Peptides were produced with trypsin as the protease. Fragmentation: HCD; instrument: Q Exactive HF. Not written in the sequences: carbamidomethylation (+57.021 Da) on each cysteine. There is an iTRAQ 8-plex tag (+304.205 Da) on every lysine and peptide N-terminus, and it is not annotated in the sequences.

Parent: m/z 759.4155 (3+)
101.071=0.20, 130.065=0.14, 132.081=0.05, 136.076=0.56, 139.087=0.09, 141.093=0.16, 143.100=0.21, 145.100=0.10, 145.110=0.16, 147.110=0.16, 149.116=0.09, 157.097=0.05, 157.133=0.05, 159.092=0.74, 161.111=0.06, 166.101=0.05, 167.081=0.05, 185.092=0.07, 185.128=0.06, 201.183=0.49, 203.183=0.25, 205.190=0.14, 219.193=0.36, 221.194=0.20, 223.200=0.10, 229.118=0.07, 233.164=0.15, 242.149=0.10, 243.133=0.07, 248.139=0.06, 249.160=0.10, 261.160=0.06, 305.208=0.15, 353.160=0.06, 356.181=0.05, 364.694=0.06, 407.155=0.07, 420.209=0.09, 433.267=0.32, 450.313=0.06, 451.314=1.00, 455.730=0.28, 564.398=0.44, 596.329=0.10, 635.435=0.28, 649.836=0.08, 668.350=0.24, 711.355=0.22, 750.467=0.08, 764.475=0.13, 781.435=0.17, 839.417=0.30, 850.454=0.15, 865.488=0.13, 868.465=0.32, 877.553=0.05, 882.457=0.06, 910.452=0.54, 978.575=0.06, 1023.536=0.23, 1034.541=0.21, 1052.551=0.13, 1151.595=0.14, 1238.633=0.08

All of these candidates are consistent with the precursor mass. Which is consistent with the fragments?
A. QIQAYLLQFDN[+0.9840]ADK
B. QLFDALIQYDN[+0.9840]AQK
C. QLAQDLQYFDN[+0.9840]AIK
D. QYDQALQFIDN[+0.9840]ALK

Best fit: D

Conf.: 99%
Matched peaks:
- 101.071: immonium Q
- 136.076: immonium Y
- 305.208: whole tag
- 407.155: int(YDQ)
- 433.267: b1
- 451.314: y1
- 564.398: y2
- 596.329: b2
- 635.435: y3
- 711.355: b3
- 750.467: y4
- 839.417: b4
- 865.488: y5
- 882.457: a5
- 910.452: b5
- 978.575: y6
- 1023.536: b6
- 1151.595: b7